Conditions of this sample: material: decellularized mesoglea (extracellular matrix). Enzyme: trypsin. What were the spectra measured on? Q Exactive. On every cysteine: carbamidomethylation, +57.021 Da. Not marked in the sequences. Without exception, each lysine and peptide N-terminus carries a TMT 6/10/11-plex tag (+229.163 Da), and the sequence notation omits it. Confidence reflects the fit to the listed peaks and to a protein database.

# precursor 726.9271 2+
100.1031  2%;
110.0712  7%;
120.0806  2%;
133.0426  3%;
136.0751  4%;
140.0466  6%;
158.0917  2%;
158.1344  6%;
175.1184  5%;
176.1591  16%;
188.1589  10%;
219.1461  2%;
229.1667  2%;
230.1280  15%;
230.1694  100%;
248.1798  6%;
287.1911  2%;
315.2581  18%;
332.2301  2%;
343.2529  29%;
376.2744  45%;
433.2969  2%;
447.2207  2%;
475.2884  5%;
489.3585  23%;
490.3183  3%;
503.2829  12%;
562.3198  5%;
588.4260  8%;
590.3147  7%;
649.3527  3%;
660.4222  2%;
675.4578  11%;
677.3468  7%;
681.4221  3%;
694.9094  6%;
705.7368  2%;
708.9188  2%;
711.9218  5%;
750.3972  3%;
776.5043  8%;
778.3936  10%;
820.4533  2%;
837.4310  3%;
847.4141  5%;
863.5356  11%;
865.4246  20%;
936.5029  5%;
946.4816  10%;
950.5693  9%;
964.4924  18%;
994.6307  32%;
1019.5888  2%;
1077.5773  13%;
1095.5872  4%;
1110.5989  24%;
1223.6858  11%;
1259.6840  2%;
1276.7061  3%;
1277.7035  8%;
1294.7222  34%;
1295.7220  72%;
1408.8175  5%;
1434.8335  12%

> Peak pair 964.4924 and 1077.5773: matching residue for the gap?
The match is leucine or isoleucine (L/I): gap 113.0849, residue mass 113.0841.

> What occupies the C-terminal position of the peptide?
It is lysine (K).

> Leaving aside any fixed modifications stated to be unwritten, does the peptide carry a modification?
None to report.

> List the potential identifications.
LCSSTSVLK (0.99)

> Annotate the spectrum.
133.0426 (immonium C(cam)) | 230.1694 (tag ion) | 315.2581 (a1) | 343.2529 (b1) | 376.2744 (y1) | 475.2884 (a2) | 489.3585 (y2) | 503.2829 (b2) | 562.3198 (a3) | 588.4260 (y3) | 590.3147 (b3) | 649.3527 (a4) | 675.4578 (y4) | 677.3468 (b4) | 750.3972 (a5) | 776.5043 (y5) | 778.3936 (b5) | 837.4310 (a6) | 847.4141 (b6-H2O) | 863.5356 (y6) | 865.4246 (b6) | 936.5029 (a7) | 946.4816 (b7-H2O) | 950.5693 (y7) | 964.4924 (b7) | 1077.5773 (b8) | 1110.5989 (y8)

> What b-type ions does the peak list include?
b1, b2, b3, b4, b5, b6, b7 and b8.

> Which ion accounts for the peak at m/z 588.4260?
The signal at m/z 588.4260 corresponds to y3, namely the last 3 residues (VLK), charge 1+.

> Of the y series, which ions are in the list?
y1, y2, y3, y4, y5, y6, y7 and y8.